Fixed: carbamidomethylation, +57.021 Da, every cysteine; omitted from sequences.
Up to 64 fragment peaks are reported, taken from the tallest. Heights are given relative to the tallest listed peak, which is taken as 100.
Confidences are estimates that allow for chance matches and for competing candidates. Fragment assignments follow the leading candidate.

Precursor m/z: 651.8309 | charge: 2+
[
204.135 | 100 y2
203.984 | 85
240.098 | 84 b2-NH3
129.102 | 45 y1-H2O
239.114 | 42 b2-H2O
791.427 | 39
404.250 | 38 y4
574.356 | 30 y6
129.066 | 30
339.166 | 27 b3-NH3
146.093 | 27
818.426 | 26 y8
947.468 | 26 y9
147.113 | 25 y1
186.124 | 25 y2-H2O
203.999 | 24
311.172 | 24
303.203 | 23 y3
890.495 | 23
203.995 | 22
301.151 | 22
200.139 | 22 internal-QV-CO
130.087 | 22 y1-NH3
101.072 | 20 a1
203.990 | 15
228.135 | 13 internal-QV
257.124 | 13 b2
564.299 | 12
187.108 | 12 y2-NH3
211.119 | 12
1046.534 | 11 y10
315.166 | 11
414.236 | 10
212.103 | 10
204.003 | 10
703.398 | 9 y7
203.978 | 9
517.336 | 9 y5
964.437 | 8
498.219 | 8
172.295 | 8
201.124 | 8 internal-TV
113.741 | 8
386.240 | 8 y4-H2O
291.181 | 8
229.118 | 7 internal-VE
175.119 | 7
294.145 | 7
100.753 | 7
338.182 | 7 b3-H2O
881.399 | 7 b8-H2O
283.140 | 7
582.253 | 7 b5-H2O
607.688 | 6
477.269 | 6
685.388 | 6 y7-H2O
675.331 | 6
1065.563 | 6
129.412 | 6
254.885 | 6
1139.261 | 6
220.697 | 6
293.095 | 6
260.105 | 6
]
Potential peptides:
#1 QQVEDEGLTVGK (confidence 99%)
Elemental formula: C54H91N15O22
Calculated mass: 1301.6463 Da
Precursor error: +0.7 ppm
Cleavages seen: 10 of 11
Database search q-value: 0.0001
Neutral mass: 1301.647 Da

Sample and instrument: The proteins had been digested by trypsin. The instrument was Q Exactive.